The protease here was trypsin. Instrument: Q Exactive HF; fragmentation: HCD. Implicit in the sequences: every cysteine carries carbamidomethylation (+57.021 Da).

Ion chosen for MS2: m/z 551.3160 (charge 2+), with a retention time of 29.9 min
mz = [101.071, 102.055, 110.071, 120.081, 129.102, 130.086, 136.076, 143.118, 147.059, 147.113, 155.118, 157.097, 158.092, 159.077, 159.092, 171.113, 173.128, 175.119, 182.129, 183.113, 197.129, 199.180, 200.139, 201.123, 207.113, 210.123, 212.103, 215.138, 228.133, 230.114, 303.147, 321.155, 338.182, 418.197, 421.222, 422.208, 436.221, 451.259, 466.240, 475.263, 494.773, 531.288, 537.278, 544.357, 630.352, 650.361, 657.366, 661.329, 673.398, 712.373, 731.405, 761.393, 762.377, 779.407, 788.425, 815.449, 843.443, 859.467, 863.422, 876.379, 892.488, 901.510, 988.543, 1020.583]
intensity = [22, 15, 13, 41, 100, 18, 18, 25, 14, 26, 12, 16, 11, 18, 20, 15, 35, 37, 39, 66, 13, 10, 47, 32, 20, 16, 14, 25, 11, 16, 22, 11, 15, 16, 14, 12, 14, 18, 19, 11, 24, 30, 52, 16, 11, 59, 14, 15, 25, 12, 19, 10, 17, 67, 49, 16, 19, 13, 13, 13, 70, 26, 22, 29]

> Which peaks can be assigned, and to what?
101.071 [immonium Q] | 102.055 [immonium E] | 129.102 [y1-H2O] | 130.086 [y1-NH3] | 147.113 [y1] | 173.128 [a2] | 183.113 [b2-H2O] | 201.123 [b2] | 451.259 [y7^2] | 494.773 [y8^2] | 544.357 [y4] | 673.398 [y5] | 788.425 [y6] | 901.510 [y7] | 988.543 [y8]

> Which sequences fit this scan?
1. LSLDELQRK (0.99)